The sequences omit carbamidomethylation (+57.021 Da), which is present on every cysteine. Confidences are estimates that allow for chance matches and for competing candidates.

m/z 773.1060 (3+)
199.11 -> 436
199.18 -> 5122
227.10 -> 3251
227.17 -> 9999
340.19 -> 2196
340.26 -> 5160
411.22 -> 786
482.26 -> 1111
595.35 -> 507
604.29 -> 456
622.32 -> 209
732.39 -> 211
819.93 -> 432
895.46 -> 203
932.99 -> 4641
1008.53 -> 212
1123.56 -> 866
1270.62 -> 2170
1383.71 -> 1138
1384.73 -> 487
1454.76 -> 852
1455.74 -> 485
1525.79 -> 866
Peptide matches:
#1 LLLLPEIAALFDLYKAEQEK (99%)
Mods: none | Error: -0.8 ppm | Explained intensity: 97% | Cleavages seen: 13 of 19 | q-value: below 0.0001 | Protein's organism: Pseudomonas putida | Stretches of unproven order: P5-E6, A16-K20
Fragment matches: 604.29 [y5] | 732.39 [y6] | 895.46 [y7] | 1008.53 [y8] | 1123.56 [y9] | 1270.62 [y10] | 1383.71 [y11] | 1454.76 [y12] | 1525.79 [y13] | 819.93 [y14²⁺] | 932.99 [y16²⁺] | 227.17 [b2] | 340.26 [b3] | 199.18 [a2] | 199.11 [internal-PE-CO] | 227.10 [internal-PE] | 340.19 [internal-LPE] | 411.22 [internal-PEIA] | 482.26 [internal-PEIAA] | 595.35 [internal-PEIAAL]

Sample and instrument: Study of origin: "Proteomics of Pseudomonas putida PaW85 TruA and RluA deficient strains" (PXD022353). The biological material was derived from Pseudomonas putida KT2440. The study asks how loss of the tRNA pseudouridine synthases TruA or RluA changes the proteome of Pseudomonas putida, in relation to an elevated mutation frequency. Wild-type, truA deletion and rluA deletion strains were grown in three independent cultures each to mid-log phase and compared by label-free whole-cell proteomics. enzyme=trypsin. For these measurements the instrument was LTQ Orbitrap XL.